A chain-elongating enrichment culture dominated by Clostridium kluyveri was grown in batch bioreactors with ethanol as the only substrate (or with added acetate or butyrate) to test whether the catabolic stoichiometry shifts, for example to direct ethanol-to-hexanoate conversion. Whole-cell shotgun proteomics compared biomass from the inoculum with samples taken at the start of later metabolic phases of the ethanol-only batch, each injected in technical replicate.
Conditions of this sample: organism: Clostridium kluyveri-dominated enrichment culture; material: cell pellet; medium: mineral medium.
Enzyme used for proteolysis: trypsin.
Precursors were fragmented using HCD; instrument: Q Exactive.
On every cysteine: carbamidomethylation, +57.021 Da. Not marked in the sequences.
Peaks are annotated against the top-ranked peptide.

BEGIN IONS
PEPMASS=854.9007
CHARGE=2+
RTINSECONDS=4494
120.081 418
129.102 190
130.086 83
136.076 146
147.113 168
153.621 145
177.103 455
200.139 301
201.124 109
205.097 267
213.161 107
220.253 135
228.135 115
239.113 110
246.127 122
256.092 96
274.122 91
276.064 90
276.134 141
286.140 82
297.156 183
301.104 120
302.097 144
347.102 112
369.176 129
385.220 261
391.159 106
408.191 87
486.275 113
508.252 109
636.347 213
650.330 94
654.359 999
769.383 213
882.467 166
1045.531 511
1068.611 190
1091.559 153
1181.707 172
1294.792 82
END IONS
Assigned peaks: 147.113 -> y1+, 385.220 -> y3+, 654.359 -> y6+, 769.383 -> y7+, 882.467 -> y8+, 1045.531 -> y9+, 205.097 -> b2+, 276.134 -> b3+, 391.159 -> b4+, 129.102 -> y1-H2O+, 130.086 -> y1-NH3+, 636.347 -> y6-H2O+, 177.103 -> a2+, 239.113 -> int TH, 246.127 -> int CI-CO, 274.122 -> int CI, 276.064 -> int DC, 347.102 -> int ADC, 508.252 -> int PATHT, 120.081 -> F immonium, 136.076 -> Y immonium
First choice: GFADCIYLDPATHTK 99%
Precursor error: -3.4 ppm | Explained intensity: 66% | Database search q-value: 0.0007 | Neutral mass: 1707.787 Da